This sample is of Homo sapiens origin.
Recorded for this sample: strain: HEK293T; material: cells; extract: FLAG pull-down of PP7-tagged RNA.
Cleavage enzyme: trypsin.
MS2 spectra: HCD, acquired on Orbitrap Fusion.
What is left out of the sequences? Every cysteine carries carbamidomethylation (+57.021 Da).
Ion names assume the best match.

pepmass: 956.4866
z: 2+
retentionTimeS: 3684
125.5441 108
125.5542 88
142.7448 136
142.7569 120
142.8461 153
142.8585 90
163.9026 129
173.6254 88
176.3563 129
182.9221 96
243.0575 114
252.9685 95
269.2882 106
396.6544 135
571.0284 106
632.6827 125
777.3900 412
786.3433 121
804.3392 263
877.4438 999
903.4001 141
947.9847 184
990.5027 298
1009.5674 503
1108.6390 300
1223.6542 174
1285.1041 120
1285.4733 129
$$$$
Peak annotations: 804.34 [b8], 877.44 [y8], 903.40 [b9], 947.98 [precursor-NH3++], 1009.57 [y9], 1108.64 [y10], 1223.65 [y11]
Sequence: SGSSQELDVK[Label:2H(4)]PSASPQER[Label:13C(6)] (prob. 60%)